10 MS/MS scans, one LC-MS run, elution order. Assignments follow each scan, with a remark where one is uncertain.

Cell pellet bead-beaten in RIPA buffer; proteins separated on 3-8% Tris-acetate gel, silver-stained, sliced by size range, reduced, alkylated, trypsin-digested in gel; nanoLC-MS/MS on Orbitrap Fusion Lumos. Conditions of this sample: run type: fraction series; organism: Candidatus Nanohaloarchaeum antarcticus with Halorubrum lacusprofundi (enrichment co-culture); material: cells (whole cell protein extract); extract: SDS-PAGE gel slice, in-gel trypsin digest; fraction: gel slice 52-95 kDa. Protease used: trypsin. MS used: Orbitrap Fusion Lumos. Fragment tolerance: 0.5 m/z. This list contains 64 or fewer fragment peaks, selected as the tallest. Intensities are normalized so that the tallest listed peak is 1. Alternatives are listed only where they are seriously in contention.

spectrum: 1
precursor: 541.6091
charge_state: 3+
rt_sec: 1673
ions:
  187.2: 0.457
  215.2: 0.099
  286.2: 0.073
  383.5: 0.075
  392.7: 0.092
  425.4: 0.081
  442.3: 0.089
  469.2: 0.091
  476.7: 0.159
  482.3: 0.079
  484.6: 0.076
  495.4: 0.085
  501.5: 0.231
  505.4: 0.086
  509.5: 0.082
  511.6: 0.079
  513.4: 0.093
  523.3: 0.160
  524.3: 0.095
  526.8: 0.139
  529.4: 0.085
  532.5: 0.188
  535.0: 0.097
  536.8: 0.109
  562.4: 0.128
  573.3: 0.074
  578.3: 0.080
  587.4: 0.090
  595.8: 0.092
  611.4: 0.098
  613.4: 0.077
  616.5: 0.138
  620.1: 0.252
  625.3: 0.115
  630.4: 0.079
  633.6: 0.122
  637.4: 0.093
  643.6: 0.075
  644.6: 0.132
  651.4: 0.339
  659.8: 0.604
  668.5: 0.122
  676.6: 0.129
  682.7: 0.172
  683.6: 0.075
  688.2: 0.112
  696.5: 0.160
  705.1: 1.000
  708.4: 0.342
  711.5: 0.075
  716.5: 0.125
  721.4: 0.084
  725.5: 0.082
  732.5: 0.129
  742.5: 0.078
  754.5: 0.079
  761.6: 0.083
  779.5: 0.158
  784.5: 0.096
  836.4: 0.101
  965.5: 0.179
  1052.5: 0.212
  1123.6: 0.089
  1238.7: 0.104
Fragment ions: [(425.4, "y3"), (611.4, "y4"), (708.4, "y5"), (836.4, "y6"), (965.5, "y7"), (1052.5, "y8"), (526.8, "y8^2"), (1123.6, "y9"), (562.4, "y9^2"), (1238.7, "y10"), (620.1, "y10^2"), (676.6, "y11^2"), (705.1, "y12^2"), (761.6, "y13^2"), (215.2, "b2"), (286.2, "b6^2"), (482.3, "b5-18"), (187.2, "a2")]
Matches: {"TIGLDASEQPE(cam)LHR": 0.35, "TIGLDASEQPELH(cam)R": 0.20, "TIGLDASE(cam)QPELHR": 0.15}
Too few site-determining ions to place the modification firmly.
Observed mass: 1621.805 Da

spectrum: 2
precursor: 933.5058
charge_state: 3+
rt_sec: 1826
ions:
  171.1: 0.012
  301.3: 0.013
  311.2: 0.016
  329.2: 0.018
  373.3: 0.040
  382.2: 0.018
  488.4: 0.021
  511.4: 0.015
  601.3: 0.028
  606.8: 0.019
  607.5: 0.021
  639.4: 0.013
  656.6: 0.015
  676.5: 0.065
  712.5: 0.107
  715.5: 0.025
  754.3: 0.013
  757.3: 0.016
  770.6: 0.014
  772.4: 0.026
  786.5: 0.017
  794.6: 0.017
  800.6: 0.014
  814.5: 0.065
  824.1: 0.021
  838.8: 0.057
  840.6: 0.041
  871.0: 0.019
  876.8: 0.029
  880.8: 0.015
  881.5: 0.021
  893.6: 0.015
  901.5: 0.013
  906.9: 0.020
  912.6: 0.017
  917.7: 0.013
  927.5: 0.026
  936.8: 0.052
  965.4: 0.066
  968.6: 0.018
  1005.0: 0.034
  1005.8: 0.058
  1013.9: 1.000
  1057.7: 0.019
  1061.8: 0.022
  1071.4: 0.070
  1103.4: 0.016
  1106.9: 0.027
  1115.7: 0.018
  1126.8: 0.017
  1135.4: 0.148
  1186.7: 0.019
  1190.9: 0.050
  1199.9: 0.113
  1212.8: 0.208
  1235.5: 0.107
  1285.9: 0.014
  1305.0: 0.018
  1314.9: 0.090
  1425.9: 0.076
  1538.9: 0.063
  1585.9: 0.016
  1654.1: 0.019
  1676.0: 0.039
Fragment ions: [(373.3, "y3"), (712.5, "y6"), (840.6, "y7"), (1212.8, "y10"), (1425.9, "y12"), (1538.9, "y13"), (1676.0, "y14"), (838.8, "y14^2"), (936.8, "y16^2"), (965.4, "y17^2"), (1013.9, "y18^2"), (1071.4, "y19^2"), (1106.9, "y20^2"), (1135.4, "y21^2"), (1199.9, "y22^2"), (1235.5, "y23^2"), (824.1, "y23^3"), (876.8, "y25^3"), (171.1, "b2"), (329.2, "b4"), (772.4, "b9"), (1190.9, "y22-18^2")]
Matches: {"AVGTAEGADPGPVHLNVPFKKPLEPTR isolated at M+1": 0.99}
Modifications: none | Bond coverage: 16 of 26 | Observed mass: 2797.496 Da (M+1 peak) | Residues the ladder does not order: A1-V2, G3-T4, P12-V13, N16-V17, P18-K20, P22-E24, P25-R27

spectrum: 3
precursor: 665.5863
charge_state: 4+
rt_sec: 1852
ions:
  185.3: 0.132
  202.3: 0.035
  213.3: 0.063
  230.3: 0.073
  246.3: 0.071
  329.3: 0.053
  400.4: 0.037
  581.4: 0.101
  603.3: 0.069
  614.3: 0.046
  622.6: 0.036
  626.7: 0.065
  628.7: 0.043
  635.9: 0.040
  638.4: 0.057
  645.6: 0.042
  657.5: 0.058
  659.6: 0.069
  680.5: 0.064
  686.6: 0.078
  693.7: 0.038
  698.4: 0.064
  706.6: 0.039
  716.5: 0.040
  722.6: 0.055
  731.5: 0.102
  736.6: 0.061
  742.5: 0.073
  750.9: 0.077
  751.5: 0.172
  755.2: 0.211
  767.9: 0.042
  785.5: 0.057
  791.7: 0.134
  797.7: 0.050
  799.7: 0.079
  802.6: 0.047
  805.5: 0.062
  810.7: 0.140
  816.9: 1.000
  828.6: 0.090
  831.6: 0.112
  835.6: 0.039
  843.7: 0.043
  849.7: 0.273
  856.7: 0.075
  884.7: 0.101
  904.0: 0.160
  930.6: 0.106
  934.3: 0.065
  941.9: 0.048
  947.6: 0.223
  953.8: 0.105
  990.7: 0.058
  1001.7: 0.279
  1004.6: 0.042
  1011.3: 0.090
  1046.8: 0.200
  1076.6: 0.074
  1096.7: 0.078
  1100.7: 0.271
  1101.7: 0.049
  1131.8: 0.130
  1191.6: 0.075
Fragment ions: [(246.3, "y2"), (581.4, "y5"), (680.5, "y6"), (751.5, "y7"), (947.6, "y9"), (1076.6, "y10"), (1191.6, "y11"), (828.6, "y16^2"), (953.8, "y18^2"), (1011.3, "y19^2"), (1046.8, "y20^2"), (731.5, "y21^3"), (1131.8, "y22^2"), (849.7, "y25^3"), (213.3, "b2"), (1004.6, "b10"), (990.7, "b20^2"), (930.6, "y9-17"), (185.3, "a2")]
Matches: {"IVGQAVADHLAAAGH(cam)DEPVAVGYDAR": 0.45, "IVGQAVADHLAAAGHD(cam)EPVAVGYDAR": 0.15, "IVGQAVADH(cam)LAAAGHDEPVAVGYDAR": 0.05, "IVGQAVADHLAAAGHDE(cam)PVAVGYDAR": 0.05}
Too few site-determining ions to place the modification firmly.
Observed mass: 2658.316 Da

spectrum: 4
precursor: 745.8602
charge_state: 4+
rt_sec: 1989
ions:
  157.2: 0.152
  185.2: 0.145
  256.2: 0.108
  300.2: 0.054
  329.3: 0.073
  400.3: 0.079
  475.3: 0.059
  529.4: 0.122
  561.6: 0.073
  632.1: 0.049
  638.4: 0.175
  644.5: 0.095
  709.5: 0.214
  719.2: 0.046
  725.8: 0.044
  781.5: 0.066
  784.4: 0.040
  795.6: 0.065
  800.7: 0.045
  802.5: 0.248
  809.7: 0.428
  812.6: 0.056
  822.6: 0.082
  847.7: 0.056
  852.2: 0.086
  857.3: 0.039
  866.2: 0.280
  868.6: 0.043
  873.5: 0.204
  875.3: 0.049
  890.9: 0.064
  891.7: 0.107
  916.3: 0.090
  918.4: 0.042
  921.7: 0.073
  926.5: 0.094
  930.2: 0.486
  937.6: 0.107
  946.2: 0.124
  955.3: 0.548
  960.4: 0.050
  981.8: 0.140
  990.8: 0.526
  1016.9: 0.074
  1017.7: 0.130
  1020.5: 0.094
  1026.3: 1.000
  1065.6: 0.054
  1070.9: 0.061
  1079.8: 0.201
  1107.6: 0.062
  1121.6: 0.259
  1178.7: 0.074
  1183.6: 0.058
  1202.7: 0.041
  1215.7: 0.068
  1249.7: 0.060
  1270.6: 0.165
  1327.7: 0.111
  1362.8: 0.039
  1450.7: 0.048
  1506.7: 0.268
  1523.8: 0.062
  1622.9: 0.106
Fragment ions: [(475.3, "y4"), (638.4, "y5"), (709.5, "y6"), (822.6, "y7"), (937.6, "y8"), (1121.6, "y10"), (561.6, "y10^2"), (1249.7, "y11"), (1362.8, "y12"), (812.6, "y22^3"), (918.4, "b8"), (1065.6, "b9"), (1202.7, "b10"), (809.7, "b14^2"), (157.2, "y1-18"), (529.4, "b4-17"), (644.5, "b5-17"), (921.7, "b16-18^2"), (930.2, "b16^2 or b25-18^3")]
Matches: {"FEIRDGVTFHN(deam)GDELQPSDIAYSVNR": 0.45, "FEIRDGVTFHNGDELQPSDIAYSVNR isolated at M+1": 0.40}
The extra dalton could be deamidation or an isotope peak.
Observed mass: 2979.412 Da

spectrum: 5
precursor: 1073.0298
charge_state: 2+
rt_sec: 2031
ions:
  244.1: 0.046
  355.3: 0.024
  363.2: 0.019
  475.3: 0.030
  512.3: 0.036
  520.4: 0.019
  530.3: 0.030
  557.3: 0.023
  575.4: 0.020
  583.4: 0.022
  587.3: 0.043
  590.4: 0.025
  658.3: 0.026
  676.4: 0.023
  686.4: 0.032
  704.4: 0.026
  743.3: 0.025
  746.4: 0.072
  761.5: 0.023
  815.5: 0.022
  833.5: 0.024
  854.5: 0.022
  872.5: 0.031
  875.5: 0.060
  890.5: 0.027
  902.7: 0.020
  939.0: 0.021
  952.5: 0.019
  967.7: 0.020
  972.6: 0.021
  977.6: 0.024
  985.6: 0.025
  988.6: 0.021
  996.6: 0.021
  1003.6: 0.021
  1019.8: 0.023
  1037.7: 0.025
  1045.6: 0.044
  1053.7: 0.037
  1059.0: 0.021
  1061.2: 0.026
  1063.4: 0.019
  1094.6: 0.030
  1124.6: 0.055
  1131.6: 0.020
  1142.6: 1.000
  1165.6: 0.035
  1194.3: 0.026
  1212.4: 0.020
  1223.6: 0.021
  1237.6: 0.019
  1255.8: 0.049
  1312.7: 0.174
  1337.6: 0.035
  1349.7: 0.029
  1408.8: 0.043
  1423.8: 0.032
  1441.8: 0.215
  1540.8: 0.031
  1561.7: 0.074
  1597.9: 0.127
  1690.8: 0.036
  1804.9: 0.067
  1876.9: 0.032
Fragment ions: [(475.3, "y4"), (590.4, "y5"), (746.4, "y7"), (875.5, "y8"), (988.6, "y9"), (1045.6, "y10"), (1142.6, "y11"), (1255.8, "y12"), (1312.7, "y13"), (1441.8, "y14"), (1540.8, "y15"), (1597.9, "y16"), (704.4, "b7"), (833.5, "b8"), (890.5, "b9"), (1003.6, "b10"), (1124.6, "y11-18"), (1423.8, "y14-18"), (530.3, "b5-18"), (587.3, "b6-18"), (686.4, "b7-18"), (815.5, "b8-18"), (872.5, "b9-18"), (985.6, "b10-18"), (520.4, "a5"), (676.4, "a7")]
Matches: {"ELASM(ox)GVEGIPGIEGVDRQTA": 0.99}
Modifications: oxidation on M5 | Bond coverage: 12 of 20 | Observed mass: 2144.045 Da | Termini: one end was not made by the enzyme | Residues the ladder does not order: E1-M5, G15-V16, R18-A21

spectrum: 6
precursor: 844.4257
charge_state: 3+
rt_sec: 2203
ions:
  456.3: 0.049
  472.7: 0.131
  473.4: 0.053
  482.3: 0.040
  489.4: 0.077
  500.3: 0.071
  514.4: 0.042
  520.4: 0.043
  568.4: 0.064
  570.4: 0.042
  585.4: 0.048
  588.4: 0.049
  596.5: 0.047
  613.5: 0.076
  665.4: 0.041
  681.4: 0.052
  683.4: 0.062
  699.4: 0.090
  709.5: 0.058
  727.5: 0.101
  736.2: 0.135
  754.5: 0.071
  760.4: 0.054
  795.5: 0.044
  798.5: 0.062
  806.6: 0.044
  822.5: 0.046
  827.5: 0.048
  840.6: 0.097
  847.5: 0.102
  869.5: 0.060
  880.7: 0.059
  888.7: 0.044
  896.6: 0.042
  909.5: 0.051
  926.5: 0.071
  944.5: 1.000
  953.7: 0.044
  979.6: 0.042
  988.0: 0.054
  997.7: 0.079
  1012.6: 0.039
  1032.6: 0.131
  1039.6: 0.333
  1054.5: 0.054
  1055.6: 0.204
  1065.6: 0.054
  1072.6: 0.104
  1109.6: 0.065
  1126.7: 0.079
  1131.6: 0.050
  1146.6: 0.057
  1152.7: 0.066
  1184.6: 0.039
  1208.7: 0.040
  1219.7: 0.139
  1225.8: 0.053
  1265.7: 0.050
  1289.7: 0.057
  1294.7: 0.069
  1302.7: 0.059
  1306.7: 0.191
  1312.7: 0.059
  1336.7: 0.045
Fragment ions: [(489.4, "y5"), (588.4, "y6"), (847.5, "y8"), (944.5, "y9"), (472.7, "y9^2"), (1072.6, "y10"), (1219.7, "y11"), (1306.7, "y12"), (500.3, "b5"), (613.5, "b6"), (727.5, "b7"), (840.6, "b8"), (1012.6, "b10"), (1126.7, "b11"), (1225.8, "b12"), (1312.7, "b13"), (570.4, "y6-18"), (926.5, "y9-18"), (1055.6, "y10-17"), (482.3, "b5-18"), (709.5, "b7-18"), (1109.6, "b11-17")]
Matches: {"VETGILNIGDNVSFQPSD(cam)VGGEVK": 0.65, "VETGILNIGDNVSFQPSDVGGE(cam)VK": 0.05}
Too few site-determining ions to place the modification firmly.
Observed mass: 2530.255 Da

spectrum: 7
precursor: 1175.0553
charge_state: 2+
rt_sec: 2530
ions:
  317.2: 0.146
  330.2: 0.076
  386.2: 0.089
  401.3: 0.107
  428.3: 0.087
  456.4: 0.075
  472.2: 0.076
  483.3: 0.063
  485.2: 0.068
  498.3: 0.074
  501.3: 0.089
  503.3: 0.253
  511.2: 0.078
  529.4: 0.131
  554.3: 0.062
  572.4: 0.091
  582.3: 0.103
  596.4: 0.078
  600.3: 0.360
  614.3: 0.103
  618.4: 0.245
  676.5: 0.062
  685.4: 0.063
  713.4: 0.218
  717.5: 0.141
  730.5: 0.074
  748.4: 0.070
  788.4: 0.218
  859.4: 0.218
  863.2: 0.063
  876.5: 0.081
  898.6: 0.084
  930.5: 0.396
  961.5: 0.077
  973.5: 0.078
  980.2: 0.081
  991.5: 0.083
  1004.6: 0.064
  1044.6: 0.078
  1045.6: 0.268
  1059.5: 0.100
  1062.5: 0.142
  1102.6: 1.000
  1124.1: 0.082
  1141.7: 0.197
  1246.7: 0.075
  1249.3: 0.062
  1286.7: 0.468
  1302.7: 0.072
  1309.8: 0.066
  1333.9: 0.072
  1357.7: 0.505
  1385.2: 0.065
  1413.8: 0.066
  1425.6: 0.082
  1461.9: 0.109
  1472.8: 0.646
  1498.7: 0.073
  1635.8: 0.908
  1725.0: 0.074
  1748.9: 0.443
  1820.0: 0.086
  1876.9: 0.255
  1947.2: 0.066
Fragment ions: [(317.2, "y3"), (503.3, "y5"), (618.4, "y6"), (717.5, "y7"), (788.4, "y8"), (859.4, "y9"), (930.5, "y10"), (1045.6, "y11"), (1102.6, "y12"), (1286.7, "y14"), (1357.7, "y15"), (1472.8, "y16"), (1635.8, "y17"), (1748.9, "y18"), (1820.0, "y19"), (1876.9, "y20"), (330.2, "b3"), (401.3, "b4"), (472.2, "b5"), (529.4, "b6"), (600.3, "b7"), (713.4, "b8"), (876.5, "b9"), (991.5, "b10"), (1062.5, "b11"), (1246.7, "b13"), (485.2, "y5-18"), (511.2, "b6-18"), (582.3, "b7-18"), (973.5, "b10-18"), (1044.6, "b11-18"), (501.3, "a6"), (572.4, "a7"), (685.4, "a8")]
Matches: {"DVDAAGALYDAIAGDAAAVDADAAR isolated at M+1": 0.99}
Modifications: none | Bond coverage: 18 of 24 | Observed mass: 2348.096 Da (M+1 peak) | Residues the ladder does not order: D1-D3, I12-A13, A21-D22, A23-R25

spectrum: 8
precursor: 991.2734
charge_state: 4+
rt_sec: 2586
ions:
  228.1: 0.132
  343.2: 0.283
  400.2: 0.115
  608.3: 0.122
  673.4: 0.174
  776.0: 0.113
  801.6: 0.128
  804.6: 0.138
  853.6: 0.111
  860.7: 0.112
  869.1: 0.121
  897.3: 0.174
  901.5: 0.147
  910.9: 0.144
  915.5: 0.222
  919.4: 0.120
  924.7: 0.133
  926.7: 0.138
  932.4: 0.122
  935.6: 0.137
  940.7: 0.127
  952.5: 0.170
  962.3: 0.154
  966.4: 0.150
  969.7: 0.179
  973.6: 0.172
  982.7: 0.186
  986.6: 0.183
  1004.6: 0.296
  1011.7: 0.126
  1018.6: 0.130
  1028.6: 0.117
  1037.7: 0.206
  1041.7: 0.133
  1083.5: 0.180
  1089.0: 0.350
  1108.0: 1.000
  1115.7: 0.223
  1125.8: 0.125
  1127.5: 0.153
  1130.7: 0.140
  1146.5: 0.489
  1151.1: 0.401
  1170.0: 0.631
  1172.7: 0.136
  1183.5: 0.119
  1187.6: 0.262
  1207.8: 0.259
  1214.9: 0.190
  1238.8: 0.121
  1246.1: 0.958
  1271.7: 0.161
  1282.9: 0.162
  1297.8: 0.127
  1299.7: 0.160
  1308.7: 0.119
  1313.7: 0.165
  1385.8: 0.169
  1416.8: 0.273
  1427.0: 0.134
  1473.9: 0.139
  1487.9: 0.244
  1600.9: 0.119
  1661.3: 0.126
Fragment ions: [(673.4, "y7"), (801.6, "y8"), (915.5, "y9"), (986.6, "y10"), (1115.7, "y11"), (1416.8, "y14"), (1487.9, "y15"), (1600.9, "y16"), (1089.0, "y31^3"), (1246.1, "y35^3"), (228.1, "b2"), (400.2, "b3"), (1172.7, "b21-18^2")]
Matches: {"VQD(cam)IADPDVVEAIDDRDIVLILASDVEANKAAVSAVR": 0.15, "VQDIADPDVVEAID(cam)DRDIVLILASDVEANKAAVSAVR": 0.10, "VQDIADPDVVEAIDD(cam)RDIVLILASDVEANKAAVSAVR": 0.10, "VQDIADPDVVEAIDDRD(cam)IVLILASDVEANKAAVSAVR": 0.10}
Too few site-determining ions to place the modification firmly.
Observed mass: 3961.064 Da

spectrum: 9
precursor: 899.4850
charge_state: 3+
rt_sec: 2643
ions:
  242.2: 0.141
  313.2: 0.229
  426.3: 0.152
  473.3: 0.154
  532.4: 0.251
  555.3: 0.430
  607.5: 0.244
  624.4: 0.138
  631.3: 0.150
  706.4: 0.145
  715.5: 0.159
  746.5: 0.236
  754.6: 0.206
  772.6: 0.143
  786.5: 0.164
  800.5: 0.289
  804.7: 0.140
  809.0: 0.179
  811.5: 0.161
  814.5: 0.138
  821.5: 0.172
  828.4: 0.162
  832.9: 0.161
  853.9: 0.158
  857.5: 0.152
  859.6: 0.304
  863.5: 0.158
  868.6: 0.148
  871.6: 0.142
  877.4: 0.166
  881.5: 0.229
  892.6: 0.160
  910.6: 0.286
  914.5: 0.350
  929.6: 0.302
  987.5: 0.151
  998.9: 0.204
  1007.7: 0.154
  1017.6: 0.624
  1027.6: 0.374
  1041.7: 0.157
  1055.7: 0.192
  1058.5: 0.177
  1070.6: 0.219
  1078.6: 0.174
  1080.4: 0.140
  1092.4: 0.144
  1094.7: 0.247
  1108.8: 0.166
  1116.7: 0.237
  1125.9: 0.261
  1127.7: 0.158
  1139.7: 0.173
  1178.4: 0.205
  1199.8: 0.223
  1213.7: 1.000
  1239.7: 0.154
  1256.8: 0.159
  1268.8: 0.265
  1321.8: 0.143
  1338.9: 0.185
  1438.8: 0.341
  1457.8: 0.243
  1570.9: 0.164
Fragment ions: [(532.4, "y5"), (746.5, "y7"), (859.6, "y8"), (1017.6, "y10"), (1116.7, "y11"), (1213.7, "y12"), (607.5, "y12^2"), (1457.8, "y14"), (1570.9, "y15"), (242.2, "b2"), (313.2, "b3"), (426.3, "b4"), (555.3, "b5"), (914.5, "b8"), (1027.6, "b9"), (1239.7, "b11"), (910.6, "b17-18^2")]
Matches: {"(cam)-ALALEPDFLVLDEPVSALDVSVQAK": 0.70}
Observed mass: 2695.433 Da

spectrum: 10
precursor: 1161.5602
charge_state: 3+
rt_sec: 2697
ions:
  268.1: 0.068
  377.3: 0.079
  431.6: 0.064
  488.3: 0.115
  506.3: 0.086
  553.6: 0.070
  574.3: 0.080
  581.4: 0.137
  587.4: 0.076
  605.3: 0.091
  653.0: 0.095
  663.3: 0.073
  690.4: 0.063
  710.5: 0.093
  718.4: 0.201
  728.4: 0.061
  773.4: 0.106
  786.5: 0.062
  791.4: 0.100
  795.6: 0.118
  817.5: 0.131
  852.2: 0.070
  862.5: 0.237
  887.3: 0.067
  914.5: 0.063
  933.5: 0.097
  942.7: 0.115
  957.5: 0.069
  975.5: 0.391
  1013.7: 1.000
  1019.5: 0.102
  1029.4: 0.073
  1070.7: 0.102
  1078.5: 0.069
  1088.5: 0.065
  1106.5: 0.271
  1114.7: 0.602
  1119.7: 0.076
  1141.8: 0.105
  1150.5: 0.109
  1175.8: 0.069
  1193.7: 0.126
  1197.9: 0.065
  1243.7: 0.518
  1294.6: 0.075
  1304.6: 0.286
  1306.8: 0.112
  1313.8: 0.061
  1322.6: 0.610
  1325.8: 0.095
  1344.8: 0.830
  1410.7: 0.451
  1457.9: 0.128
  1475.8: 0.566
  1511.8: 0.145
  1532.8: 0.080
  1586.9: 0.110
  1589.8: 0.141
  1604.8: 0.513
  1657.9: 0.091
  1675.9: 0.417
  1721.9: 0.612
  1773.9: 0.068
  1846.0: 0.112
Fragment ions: no assignments
Matches: no peptide assigned
Observed mass: 3481.659 Da